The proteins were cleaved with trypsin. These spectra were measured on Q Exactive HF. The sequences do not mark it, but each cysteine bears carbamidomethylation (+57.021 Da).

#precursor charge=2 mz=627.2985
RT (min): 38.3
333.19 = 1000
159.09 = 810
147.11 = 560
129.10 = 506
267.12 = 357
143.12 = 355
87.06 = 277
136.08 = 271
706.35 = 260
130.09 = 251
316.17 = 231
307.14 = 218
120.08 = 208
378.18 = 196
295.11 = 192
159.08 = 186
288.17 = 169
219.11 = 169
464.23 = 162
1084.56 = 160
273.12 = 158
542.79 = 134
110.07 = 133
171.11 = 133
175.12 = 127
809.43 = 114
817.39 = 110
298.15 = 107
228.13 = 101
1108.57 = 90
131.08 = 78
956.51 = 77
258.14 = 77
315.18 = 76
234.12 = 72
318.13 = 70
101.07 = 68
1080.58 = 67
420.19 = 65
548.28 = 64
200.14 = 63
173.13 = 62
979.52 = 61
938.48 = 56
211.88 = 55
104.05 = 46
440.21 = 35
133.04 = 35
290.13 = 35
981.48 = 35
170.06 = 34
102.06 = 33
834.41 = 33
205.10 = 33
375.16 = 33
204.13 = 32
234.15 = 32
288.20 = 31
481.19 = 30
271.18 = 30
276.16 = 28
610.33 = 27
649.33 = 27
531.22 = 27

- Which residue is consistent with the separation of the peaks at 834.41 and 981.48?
  The gap comes to 147.07. The residue that fits is phenylalanine (F), residue mass 147.07.

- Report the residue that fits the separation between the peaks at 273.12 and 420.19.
  Here the gap is 147.07, a match for phenylalanine (F) with its residue mass of 147.07.

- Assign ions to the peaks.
  147.11 (y1), 307.14 (y2), 378.18 (y3), 548.28 (y5), 649.33 (y6), 706.35 (y7), 834.41 (y8), 981.48 (y9), 159.08 (b2), 273.12 (b3), 420.19 (b4), 129.10 (y1-H2O), 130.09 (y1-NH3), 316.17 (y6-H2O²⁺), 817.39 (y8-NH3), 531.22 (b5-NH3), 131.08 (a2), 87.06 (immonium N), 101.07 (immonium Q), 120.08 (immonium F), 133.04 (immonium C(cam))

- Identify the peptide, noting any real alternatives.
  1. TGNFQGTGIACK	0.99

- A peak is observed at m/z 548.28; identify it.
  The ion observed at m/z 548.28 is y5. It represents the last 5 residues (GIACK), charge 1+.

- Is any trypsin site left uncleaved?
  The peptide contains none.

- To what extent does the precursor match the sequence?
  The m/z calculates to 627.3008, so the error is -3.6 ppm.

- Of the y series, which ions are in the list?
  y1, y2, y3, y5, y6, y7, y8 and y9.